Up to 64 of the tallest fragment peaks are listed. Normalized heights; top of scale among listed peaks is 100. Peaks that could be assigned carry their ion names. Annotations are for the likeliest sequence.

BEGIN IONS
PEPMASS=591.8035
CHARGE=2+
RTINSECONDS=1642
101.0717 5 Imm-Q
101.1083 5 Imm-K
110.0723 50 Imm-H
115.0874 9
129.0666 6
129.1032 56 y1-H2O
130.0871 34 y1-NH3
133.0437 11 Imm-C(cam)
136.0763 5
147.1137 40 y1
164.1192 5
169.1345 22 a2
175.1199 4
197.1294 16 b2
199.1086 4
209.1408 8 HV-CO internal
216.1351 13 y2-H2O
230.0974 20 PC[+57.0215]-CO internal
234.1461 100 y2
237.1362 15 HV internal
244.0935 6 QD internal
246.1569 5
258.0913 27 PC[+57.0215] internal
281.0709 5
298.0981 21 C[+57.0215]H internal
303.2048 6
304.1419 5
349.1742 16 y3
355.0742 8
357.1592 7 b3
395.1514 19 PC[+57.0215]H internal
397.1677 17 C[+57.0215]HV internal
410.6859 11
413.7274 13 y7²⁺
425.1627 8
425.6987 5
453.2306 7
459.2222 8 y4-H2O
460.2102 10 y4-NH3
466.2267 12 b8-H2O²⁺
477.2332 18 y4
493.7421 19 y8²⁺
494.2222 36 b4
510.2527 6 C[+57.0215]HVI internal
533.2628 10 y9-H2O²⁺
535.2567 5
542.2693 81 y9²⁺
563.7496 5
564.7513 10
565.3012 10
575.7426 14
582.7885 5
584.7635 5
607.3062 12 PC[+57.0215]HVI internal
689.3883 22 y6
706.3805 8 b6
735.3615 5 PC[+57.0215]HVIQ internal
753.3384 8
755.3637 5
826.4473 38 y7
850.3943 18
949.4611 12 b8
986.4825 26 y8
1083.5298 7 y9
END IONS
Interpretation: VPC[+57.0215]HVIQDSK (98%)
Calculated monoisotopic mass: 1181.5863 Da
Precursor error: +5.2 ppm
Bond coverage: 8 of 9
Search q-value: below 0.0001
From protein: Large ribosomal subunit protein mL46 (CAALFM_C500820WA, Q59X93)
Organism: Candida albicans
Neutral mass: 1181.592 Da
Order not fixed by the main ion series: V5-I6

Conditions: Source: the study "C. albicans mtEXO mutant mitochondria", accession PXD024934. The sample material stems from Candida albicans. Conditions of this sample: material: isolated mitochondria; extract: FASP trypsin digest. The peptides result from digestion with trypsin. Spectra were recorded on LTQ Orbitrap Elite using HCD fragmentation.